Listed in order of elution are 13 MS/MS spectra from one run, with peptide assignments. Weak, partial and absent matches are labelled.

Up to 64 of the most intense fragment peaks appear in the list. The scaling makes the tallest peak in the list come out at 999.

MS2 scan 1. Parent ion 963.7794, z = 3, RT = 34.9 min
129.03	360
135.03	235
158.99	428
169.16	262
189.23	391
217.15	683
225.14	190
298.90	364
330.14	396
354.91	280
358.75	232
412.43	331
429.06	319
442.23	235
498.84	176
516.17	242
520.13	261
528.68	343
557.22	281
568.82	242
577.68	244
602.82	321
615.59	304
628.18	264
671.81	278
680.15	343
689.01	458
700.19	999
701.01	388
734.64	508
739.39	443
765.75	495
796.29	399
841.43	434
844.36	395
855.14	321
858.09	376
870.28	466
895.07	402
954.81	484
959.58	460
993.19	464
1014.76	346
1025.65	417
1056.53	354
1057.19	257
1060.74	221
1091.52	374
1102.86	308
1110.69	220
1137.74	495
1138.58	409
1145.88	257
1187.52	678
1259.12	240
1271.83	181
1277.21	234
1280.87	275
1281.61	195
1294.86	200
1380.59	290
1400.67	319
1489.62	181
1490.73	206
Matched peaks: y3 +HKK at 412.43; y7 at 841.43; y10 +GAS at 1056.53; y13^2 +PMD at 700.19; y21^2 at 1137.74; y22^2 +V at 1187.52; b2 +SE at 217.15; b3 +L at 330.14; b4 +W at 516.17; b9 at 1091.52; b13 at 1489.62; y1-H2O at 129.03; a2 at 189.23; imm(W) at 158.99; b13 isotope at 1490.73
Best hit: SELWVYKGQGPDEPMDGASGENEHKK as its M+1 isotope [0.90]

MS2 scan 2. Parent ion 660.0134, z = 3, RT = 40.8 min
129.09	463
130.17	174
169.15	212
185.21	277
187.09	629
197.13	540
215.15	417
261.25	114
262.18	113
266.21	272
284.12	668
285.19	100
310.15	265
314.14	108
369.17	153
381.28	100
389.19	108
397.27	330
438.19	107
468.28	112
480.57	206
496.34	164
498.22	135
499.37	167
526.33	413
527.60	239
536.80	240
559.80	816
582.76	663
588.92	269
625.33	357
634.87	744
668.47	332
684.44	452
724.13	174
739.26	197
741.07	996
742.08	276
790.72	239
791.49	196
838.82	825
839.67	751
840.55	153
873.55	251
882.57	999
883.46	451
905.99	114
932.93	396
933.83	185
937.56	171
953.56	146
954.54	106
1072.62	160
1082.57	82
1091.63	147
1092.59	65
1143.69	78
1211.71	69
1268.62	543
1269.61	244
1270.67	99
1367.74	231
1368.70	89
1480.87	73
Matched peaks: y3 +NQK at 389.19; y4 +H at 526.33; y5 +V at 625.33; y8 +NN(deam)V at 953.56; y9 +E at 1082.57; y10 +E at 1211.71; y11 +G at 1268.62; y11^2 at 634.87; y12 +V at 1367.74; y12^2 at 684.44; y13 +L at 1480.87; y13^2 at 741.07; y14^2 +V at 790.72; y14^3 at 527.60; y15^2 +P at 838.82; y15^3 at 559.80; y16^2 +S at 882.57; y16^3 at 588.92; y17^2 +T at 932.93; b2 +IT at 215.15; b5 +SPV at 498.22; y1-H2O at 129.09; y16-H2O^2 at 873.55; b2-H2O at 197.13; b3-H2O at 284.12; b4-H2O at 381.28; b13-H2O^2 at 668.47; a2 at 187.09; y8 isotope at 954.54; y11 isotope at 1269.61; y12 isotope at 1368.70
Best hit: ITSPVLVGEENN(deam)VVHNQK [0.85]; ITSPVLVGEEN(deam)NVVHNQK [0.15]

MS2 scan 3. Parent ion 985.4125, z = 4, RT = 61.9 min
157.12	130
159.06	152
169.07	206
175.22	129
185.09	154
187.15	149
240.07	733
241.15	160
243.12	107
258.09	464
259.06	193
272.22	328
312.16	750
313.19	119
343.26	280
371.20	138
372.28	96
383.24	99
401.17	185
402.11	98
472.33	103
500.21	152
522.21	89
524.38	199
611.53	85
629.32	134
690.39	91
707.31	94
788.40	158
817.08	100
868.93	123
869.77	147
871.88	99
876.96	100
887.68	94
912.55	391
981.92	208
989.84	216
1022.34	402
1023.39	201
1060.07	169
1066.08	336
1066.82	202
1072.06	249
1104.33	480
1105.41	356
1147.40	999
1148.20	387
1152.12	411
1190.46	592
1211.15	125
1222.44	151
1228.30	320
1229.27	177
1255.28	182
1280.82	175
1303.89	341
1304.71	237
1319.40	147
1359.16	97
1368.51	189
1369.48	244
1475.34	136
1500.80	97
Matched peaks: y1 +R at 175.22; y2 +H at 312.16; y4 +PD at 524.38; y6 +PS(ph) at 788.40; y8^2 +RV at 522.21; y11^2 +KLE at 707.31; y18^2 at 1152.12; y21^2 +SSE at 1303.89; y22^3 +E at 912.55; y24^2 +DV at 1475.34; y25^3 +D at 1022.34; y26^3 +M at 1066.08; y27^3 +D at 1104.33; y28^3 +E at 1147.40; y30^3 +LE at 1228.30; y32^3 +SA at 1280.82; b2 +VS at 187.15; b3 +A at 258.09; b4 +L at 371.20; b5 +E at 500.21; b6 +E at 629.32; y6-H3PO4 at 690.39; y20-H3PO4^2 at 1211.15; y22-H2O^2 at 1359.16; b2-H2O at 169.07; b3-H2O at 240.07; a2 at 159.06; a4 at 343.26; y22^2 or y23-H3PO4^2 at 1368.51
Best hit: VSALEEDMDDVESSEEEEEEDEKLERVPS(ph)PDHR [0.95]

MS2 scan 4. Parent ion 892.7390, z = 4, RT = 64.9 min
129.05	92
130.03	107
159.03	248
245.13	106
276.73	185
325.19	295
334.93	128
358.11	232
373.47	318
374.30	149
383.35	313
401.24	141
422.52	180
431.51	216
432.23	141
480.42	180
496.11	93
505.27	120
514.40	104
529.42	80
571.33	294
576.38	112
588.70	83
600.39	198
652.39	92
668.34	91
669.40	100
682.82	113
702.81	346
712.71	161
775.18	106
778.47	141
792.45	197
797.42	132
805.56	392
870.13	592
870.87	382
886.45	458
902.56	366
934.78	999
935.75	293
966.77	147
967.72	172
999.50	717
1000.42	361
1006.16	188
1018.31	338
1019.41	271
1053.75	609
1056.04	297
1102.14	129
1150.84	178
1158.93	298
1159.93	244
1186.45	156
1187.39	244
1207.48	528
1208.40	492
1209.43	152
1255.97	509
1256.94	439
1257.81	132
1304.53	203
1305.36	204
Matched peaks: y5 at 600.39; y19^3 at 702.81; y21^2 +PL at 1158.93; y22^2 +P at 1207.48; y22^3 at 805.56; y23^2 +P at 1255.97; y24^2 +P at 1304.53; y24^3 at 870.13; y25^3 +P at 902.56; y26^3 +P at 934.78; y28^3 +PP at 999.50; b5 at 571.33; b6 +P at 668.34; b7^2 +P at 383.35; b9^2 +PP at 480.42; b25^3 at 870.87; y1-NH3 at 130.03; y19^2 or y9 at 1053.75
Best hit: VNPM(ox)IPPPPPPPPLPPPQHITGPKPLQDPEVQK as its M+2 isotope [0.95]

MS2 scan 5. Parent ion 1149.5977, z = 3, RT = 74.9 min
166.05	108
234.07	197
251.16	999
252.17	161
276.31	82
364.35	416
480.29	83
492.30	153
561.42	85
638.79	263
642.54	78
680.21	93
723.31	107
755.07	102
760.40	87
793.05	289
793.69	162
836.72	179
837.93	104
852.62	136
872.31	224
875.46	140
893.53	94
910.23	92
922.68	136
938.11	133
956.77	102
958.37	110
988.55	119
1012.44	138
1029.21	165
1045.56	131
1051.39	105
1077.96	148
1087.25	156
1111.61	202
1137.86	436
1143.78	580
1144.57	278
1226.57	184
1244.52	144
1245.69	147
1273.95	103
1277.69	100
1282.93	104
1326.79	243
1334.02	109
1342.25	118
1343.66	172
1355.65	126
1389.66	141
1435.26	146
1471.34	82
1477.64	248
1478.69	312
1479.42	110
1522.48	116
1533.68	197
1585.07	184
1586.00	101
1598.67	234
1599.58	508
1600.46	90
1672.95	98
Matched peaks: y2 +EK at 276.31; y6 at 760.40; y7 +D at 875.46; y8 +I at 988.55; y11 +VSV at 1273.95; y14 +PLT at 1585.07; y14^2 at 793.05; y15^2 +S at 836.72; y16^2 +A at 872.31; y19^2 +ANE at 1029.21; y23^2 at 1244.52; y26^3 +TDY at 956.77; y27^2 +S at 1477.64; y29^2 +LQ at 1598.67; b2 +LH at 251.16; b3 +L at 364.35; b4 +Q at 492.30; b6 +ST at 680.21; b8 +DY at 958.37; b11^2 +GNF at 638.79; b12 +L at 1389.66; b15^2 +ANE at 852.62; b20^2 at 1087.25; b25^2 at 1343.66; b5-H2O at 561.42; b10-H2O or y30^3 at 1111.61
Best hit: LHLQSTDYGNFLANEASPLTVSVIDDKLKEK as its M+1 isotope [0.55]; LHLQSTDYGNFLAN(deam)EASPLTVSVIDDKLKEK [0.15]; another sequence or form [0.30]

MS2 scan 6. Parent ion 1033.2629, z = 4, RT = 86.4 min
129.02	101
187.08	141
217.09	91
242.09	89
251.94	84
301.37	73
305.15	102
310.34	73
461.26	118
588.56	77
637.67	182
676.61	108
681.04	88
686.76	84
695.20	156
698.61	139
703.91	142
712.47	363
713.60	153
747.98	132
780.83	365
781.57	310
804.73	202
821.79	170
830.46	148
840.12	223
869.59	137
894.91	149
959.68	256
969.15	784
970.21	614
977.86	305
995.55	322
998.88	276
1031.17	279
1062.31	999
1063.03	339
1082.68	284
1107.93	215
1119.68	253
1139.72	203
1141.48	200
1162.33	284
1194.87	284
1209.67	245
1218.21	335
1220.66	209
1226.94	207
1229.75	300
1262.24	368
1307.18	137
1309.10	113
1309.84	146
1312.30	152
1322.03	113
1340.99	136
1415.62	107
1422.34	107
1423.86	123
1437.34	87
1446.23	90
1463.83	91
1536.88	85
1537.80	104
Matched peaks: y3 +SAK at 305.15; y7 at 695.20; y18^2 at 969.15; y20^2 +GE at 1062.31; b14 at 1423.86; b14^2 at 712.47; b15 +L at 1536.88; b16^2 +A at 804.73; b17^2 +A at 840.12; y1-H2O at 129.02; y5 or b4 at 461.26; y22^2 or y34^3 at 1162.33
Best hit: FNQAIAHPGEMVGALAAQSLGEPATQMTLNTFHYAGVSAK as its M+1 isotope [0.85]; another sequence or form [0.15]

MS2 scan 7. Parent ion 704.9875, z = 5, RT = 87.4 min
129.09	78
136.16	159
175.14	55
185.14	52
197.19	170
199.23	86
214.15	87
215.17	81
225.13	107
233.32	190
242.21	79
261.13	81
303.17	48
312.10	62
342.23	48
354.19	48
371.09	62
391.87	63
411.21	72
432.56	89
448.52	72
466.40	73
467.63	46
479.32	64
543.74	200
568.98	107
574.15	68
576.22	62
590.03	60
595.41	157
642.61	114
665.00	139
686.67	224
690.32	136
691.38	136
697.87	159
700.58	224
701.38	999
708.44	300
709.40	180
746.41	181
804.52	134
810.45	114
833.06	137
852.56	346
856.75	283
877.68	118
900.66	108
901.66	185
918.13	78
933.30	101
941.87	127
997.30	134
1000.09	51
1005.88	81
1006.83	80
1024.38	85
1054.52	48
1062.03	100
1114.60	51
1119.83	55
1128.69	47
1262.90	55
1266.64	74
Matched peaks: y1 +R at 175.14; y2 +K at 303.17; y3 +Y at 466.40; y4 +E at 595.41; y5 +L at 708.44; y6^2 +L at 411.21; y10 at 1262.90; y11^2 +H at 700.58; y14^2 +QLL at 877.68; y15^2 +Q at 941.87; y17^2 +LQ at 1062.03; b2 +QL at 242.21; b3 +E at 371.09; b10^2 at 642.61; y5-NH3 at 691.38; b2-NH3 at 225.13; b3-NH3 at 354.19; b8-NH3 at 1024.38; b10-NH3 at 1266.64; a2 at 214.15; y18^3 or b12-H2O^2 at 746.41; y16^2 or y8 at 1005.88; precursor-H2O^5 at 701.38; imm(Y) at 136.16; y5 isotope at 709.40
Best hit: QLEEEQRQLEILQQQLLHEQALLLEYKR as its M+2 isotope [0.98]

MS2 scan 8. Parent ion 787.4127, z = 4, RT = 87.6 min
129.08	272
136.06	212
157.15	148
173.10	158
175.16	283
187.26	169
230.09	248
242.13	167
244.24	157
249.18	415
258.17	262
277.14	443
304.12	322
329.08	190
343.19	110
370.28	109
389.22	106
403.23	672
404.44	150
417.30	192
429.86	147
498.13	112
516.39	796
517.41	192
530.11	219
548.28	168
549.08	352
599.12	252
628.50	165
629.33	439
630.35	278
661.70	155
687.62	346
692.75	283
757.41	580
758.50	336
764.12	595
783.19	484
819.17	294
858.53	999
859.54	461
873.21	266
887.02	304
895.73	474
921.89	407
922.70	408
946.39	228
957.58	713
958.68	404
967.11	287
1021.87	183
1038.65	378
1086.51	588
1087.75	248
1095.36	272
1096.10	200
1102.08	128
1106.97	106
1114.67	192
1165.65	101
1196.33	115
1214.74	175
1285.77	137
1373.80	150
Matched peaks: y1 +R at 175.16; y2 +E at 304.12; y3 +V at 403.23; y4 +L at 516.39; y5 +L at 629.33; y6 +Q at 757.41; y7 +T at 858.53; y7^2 at 429.86; y8 +V at 957.58; y9 +E at 1086.51; y10 +Q at 1214.74; y11 +A at 1285.77; y16^2 at 887.02; y17^2 +A at 922.70; b2 +LY at 277.14; b5 +ASI at 548.28; b16^2 at 895.73; b18^2 +AA at 967.11; b20^2 +QE at 1095.36; y1-H2O at 157.15; b4-H2O at 417.30; a2 at 249.18; precursor-H2O^4 at 783.19; imm(Y) at 136.06; y4 isotope at 517.41; y6 isotope at 758.50; y7 isotope at 859.54; y8 isotope at 958.68
Best hit: LYASILQQ(deam)KEQAADTEAAQEVTQLLVER [0.30]; LYASILQ(deam)QKEQAADTEAAQEVTQLLVER [0.25]; LYASILQQKEQAADTEAAQEVTQLLVER as its M+1 isotope [0.20]; LYASILQQKEQ(deam)AADTEAAQEVTQLLVER [0.20]

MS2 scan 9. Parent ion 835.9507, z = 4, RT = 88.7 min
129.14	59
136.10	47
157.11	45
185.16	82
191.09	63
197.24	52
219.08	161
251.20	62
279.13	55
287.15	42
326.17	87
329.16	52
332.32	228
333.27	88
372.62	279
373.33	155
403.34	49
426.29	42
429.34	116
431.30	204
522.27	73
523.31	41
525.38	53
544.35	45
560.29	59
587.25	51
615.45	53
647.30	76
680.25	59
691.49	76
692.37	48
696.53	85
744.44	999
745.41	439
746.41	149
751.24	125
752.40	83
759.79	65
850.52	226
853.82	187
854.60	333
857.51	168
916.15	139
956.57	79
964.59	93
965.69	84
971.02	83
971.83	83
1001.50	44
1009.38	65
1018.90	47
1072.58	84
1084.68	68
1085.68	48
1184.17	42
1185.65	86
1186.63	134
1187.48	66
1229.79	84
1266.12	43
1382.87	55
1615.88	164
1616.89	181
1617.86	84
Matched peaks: y5 at 560.29; y6 +S at 647.30; y7 +P at 744.44; y7^2 at 372.62; y8 +L at 857.51; y8^2 at 429.34; y9 +V at 956.57; y11 +GA at 1084.68; y12 +T at 1185.65; y14^2 +PV at 691.49; b2 +AF at 219.08; b3 +L at 332.32; b4 +V at 431.30; b5 +I at 544.35; b6 +A at 615.45; b11 at 1186.63; b15 at 1615.88; y1-H2O at 157.11; a2 at 191.09; a4 at 403.34; y7 isotope at 745.41; y11 isotope at 1085.68; b11 isotope at 1187.48; b15 isotope at 1616.89
Best hit: AFLVIADSLQQKDGEPPM(ox)PVTGAVLPSGNTLR as its M+3 isotope [0.85]; another sequence or form [0.15]

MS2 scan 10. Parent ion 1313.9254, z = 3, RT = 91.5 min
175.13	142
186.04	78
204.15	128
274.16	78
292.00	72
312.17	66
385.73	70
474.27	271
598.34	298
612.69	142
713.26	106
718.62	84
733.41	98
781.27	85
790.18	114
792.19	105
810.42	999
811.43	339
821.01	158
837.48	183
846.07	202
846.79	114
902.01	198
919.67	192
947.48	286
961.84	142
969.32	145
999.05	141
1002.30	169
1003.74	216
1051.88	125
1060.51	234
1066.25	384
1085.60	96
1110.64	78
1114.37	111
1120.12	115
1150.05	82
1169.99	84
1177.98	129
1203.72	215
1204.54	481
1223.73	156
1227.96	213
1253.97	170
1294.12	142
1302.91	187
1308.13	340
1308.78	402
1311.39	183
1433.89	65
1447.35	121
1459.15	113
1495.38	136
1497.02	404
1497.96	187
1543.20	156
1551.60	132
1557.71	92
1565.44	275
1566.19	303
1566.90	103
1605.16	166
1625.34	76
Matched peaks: y1 +R at 175.13; y4 +MYE at 598.34; y5 +D at 713.26; y6 +P at 810.42; y7 +H at 947.48; y7^2 at 474.27; y8 +L at 1060.51; y9 +Y at 1223.73; y12^2 +TEE at 792.19; y14^2 +YG at 902.01; y16^2 +SL at 1002.30; y17^2 +V at 1051.88; y20^2 +EQ(deam)F at 1253.97; y30^3 at 1204.54; b11 at 1203.72; b17^2 at 969.32; b26^2 at 1497.02; b27^2 +H at 1566.19; b3-H2O at 312.17; precursor-H2O^3 at 1308.13; y6 isotope at 811.43
Best hit: LTDFGAARELEDDEQ(deam)FVSLYGTEEYLHPDMYER [0.40]; LTDFGAARELEDDEQFVSLYGTEEYLHPDMYER as its M+1 isotope [0.25]; another sequence or form [0.35]

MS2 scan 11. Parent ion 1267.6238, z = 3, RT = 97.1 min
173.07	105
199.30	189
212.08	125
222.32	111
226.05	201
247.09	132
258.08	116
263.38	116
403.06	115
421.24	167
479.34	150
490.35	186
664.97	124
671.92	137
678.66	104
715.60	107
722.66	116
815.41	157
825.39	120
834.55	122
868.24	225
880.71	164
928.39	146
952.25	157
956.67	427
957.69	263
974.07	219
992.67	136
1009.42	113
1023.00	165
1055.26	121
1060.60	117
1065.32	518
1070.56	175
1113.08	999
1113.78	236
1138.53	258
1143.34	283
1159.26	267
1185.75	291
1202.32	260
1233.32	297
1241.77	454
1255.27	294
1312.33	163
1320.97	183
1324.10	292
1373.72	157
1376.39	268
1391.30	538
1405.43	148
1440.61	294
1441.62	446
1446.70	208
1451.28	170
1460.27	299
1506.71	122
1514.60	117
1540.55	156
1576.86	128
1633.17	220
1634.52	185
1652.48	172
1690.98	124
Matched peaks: y8^2 at 479.34; y9 +I at 1070.56; y16^2 at 956.67; y20^2 at 1185.75; y21^2 +L at 1241.77; y22^2 +Y at 1324.10; y23^2 +Y at 1405.43; y24^2 +A at 1440.61; y28^2 at 1634.52; y29^2 +L at 1690.98; b3 +EYQ at 421.24; b17^2 at 1023.00; b3-H2O at 403.06; b10-NH3 at 1138.53
Best hit: EYQLNDSAAYYLNDLDRIAQPNYIPTQQ(deam)DVLR [0.40]; EYQLNDSAAYYLNDLDRIAQPNYIPTQ(deam)QDVLR [0.35]; another sequence or form [0.25]

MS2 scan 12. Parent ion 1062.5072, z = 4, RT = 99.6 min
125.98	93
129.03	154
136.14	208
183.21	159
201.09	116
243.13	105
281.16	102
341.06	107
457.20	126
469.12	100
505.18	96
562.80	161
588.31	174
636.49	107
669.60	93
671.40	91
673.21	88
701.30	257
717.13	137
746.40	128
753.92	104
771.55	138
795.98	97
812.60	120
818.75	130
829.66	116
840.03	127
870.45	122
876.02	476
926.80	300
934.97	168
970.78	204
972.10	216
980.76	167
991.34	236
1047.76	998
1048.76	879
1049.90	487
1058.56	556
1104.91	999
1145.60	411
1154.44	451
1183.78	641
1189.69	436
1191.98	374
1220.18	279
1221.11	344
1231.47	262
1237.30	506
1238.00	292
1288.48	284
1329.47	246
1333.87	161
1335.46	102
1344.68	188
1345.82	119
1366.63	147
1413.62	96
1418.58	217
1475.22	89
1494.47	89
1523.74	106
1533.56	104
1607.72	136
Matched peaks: y5 at 505.18; y15^2 at 876.02; y18^2 +NET at 1047.76; y19^2 +I at 1104.91; y20^2 +V at 1154.44; y21^2 +A at 1189.69; y25^2 at 1413.62; b15^2 at 934.97; b16^2 +A at 970.78; y1-H2O at 129.03; y13-NH3 at 1523.74; b23-H2O^2 at 1344.68; a8 or y17^2 at 991.34; imm(Y) at 136.14
Best hit: FDYNYDNSFRVTSMQAVINETPLPIDLYRYDDVSGK as its M+1 isotope [0.75]; FDYNYDNSFRVTSMQAVIN(deam)ETPLPIDLYRYDDVSGK [0.05]; another sequence or form [0.20]

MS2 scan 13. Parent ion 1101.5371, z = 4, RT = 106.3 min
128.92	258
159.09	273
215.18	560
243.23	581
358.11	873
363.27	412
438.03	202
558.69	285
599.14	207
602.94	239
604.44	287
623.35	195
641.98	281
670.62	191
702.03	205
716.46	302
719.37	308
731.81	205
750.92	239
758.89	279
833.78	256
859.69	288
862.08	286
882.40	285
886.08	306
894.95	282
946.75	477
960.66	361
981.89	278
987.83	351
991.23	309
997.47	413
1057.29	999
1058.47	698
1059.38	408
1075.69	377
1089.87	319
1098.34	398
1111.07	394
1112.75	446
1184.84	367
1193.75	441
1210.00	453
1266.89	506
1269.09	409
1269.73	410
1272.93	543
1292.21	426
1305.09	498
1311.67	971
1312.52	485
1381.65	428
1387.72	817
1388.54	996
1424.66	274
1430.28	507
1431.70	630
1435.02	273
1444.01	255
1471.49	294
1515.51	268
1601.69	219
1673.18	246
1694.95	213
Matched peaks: y3 +GMR at 363.27; y5 +QL at 604.44; y6 +D at 719.37; y8 +QL at 960.66; y9 +D at 1075.69; y22^3 at 859.69; y29^2 at 1673.18; y33^3 at 1269.09; y35^3 +GA at 1311.67; y37^3 +DL at 1387.72; b2 +IE at 243.23; b3 +D at 358.11; b6 +LGA at 599.14; b20^2 at 1111.07; b24^3 at 882.40; b27^2 +GLA at 1444.01; y26-H2O^2 at 1515.51; a2 at 215.18; imm(W) at 159.09
Best hit: IEDLGAAMEEALILDN(deam)KYTEHSTVGLAQQWDQLDQLGMR [0.35]; IEDLGAAMEEALILDNKYTEHSTVGLAQQWDQLDQLGMR as its M+1 isotope [0.20]; IEDLGAAMEEALILDNKYTEHSTVGLAQ(deam)QWDQLDQLGMR [0.15]; IEDLGAAMEEALILDNKYTEHSTVGLAQQ(deam)WDQLDQLGMR [0.10]; another sequence or form [0.20]

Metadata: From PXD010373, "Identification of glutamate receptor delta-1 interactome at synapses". This sample is of Mus musculus origin. Experimental condition: strain: Swiss; material: brain synaptic membrane fraction; time: postnatal day 15; extract: immunoprecipitation, on-bead tryptic digest. The peptides result from digestion with trypsin. MS2 spectra: HCD, acquired on Orbitrap Fusion Lumos. Expect fragment mass errors of up to 0.5 m/z.